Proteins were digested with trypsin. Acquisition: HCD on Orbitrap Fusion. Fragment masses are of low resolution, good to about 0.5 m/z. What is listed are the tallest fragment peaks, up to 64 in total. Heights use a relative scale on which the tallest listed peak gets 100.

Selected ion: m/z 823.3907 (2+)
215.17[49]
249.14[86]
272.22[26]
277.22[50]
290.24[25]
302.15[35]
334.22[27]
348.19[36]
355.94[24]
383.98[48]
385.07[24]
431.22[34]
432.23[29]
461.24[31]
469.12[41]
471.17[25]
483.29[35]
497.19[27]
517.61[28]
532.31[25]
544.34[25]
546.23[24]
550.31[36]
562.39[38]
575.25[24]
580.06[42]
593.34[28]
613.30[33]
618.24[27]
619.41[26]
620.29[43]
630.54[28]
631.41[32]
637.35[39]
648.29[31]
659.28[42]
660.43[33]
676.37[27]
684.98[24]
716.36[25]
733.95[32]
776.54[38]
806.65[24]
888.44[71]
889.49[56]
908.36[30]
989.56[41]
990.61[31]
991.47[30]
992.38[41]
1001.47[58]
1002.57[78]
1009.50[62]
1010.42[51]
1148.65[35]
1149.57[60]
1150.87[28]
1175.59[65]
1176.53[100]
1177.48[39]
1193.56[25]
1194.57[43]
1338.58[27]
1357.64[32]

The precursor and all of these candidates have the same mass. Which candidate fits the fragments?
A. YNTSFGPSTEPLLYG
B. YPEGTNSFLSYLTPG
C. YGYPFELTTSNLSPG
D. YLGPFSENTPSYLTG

D
Matched b and y fragment ions: 2 for A, 3 for B, 3 for C and 8 for D.

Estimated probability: 0.99
Ion assignments: y3 at 290.24, y6 at 637.35, b2 at 277.22, b3 at 334.22, b4 at 431.22, b8 at 908.36, b9 at 1009.50, b11 at 1193.56, y3-H2O at 272.22, b11-H2O at 1175.59, b12-H2O at 1338.58, a2 at 249.14, b9 M+1 at 1010.42